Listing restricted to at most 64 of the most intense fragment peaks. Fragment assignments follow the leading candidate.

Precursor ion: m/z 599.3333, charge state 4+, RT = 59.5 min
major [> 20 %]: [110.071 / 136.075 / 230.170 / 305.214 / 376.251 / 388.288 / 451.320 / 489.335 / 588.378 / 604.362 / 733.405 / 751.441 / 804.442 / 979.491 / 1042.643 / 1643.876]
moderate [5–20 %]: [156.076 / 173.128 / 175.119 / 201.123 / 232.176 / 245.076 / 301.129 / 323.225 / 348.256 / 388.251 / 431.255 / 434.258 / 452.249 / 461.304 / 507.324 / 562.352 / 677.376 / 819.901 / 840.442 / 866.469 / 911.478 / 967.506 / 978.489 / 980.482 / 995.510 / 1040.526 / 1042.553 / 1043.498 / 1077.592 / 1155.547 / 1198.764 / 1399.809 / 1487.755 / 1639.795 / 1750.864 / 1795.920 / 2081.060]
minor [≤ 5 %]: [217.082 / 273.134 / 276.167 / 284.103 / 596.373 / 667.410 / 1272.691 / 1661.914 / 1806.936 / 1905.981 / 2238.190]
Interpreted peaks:
451.32 y1
588.38 y2
751.44 y3
866.47 y4
995.51 y5
1661.91 y8
1905.98 y10
376.25 b1
489.34 b2
604.36 b3
733.41 b4
804.44 b5
967.51 b6
1399.81 b7
1643.88 b9
1806.94 b10
978.49 y5-NH3
348.26 a1
217.08 internal-N(deam)E-CO
245.08 internal-N(deam)E
273.13 internal-YH-CO
301.13 internal-YH
562.35 internal-K(tmtpro)E
596.37 internal-YK(tmtpro)
667.41 internal-AYK(tmtpro)
677.38 internal-K(tmtpro)ED
840.44 internal-YK(tmtpro)ED
110.07 imm. H
136.08 imm. Y
305.21 whole tag
Call: (tmtpro)-AIN(deam)EAYK(tmtpro)EDYHK(tmtpro)
Assignment confidence: near certain, 99%
Mods: a TMTpro tag on the N-terminus, deamidation on N3, a TMTpro tag on K7 and a TMTpro tag on K12 | Error: -0.3 ppm | Bond coverage: 11 of 11 | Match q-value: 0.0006 | Measured neutral mass: 2393.304 Da | Residues the ladder does not order: none

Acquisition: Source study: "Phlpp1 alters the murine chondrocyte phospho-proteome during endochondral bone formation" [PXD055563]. The specimen is from Mus musculus. The sample: material: chondrocytes; extract: total protein (unenriched); fraction: 01. Proteins were digested with trypsin. Run on Orbitrap Fusion Lumos.